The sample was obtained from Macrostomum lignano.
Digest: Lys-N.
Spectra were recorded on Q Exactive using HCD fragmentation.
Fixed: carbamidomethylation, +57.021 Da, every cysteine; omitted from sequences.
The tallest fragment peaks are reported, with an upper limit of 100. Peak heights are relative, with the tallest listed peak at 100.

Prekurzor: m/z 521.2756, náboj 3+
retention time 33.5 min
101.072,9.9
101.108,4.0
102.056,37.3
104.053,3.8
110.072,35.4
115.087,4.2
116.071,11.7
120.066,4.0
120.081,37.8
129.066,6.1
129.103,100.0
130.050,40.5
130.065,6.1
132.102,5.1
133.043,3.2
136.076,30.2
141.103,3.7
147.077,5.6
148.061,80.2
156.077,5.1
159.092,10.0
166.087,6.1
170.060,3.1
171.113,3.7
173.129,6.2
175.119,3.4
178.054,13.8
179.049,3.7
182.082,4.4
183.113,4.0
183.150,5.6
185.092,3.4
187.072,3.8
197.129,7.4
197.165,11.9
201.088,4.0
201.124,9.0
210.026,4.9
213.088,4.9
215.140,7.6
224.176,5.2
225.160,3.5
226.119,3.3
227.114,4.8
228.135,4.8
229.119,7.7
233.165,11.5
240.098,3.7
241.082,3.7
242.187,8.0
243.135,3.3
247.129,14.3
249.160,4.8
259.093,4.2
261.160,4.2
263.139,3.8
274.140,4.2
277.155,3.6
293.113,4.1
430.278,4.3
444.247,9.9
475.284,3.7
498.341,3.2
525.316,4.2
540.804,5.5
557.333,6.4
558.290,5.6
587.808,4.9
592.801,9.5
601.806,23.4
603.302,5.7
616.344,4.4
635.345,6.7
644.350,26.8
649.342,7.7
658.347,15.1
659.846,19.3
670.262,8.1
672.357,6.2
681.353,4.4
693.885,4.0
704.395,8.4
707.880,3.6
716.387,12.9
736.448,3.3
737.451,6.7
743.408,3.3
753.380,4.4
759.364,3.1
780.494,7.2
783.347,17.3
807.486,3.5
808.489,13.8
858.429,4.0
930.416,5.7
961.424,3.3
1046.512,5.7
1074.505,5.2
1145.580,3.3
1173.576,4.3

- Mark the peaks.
  148.061 [y1]; 247.129 [y2]; 704.395 [y6]; 242.187 [b2]; 444.247 [b4]; 557.333 [b5]; 672.357 [b6]; 858.429 [b8]; 558.290 [b10++]; 601.806 [b11++]; 658.347 [b12++]; 707.880 [b13++]; 130.050 [y1-H2O]; 229.119 [y2-H2O]; 224.176 [b2-H2O]; 225.160 [b2-NH3]; 592.801 [b11-H2O++]; 649.342 [b12-H2O++]; 101.108 [a1]; 102.056 [immonium E]

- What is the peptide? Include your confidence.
  KLSDLDGETRSIVE
Estimated confidence: 99%

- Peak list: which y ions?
  y1, y2 and y6.

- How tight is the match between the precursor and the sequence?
  Theoretical m/z 521.2738; mass error +3.5 ppm.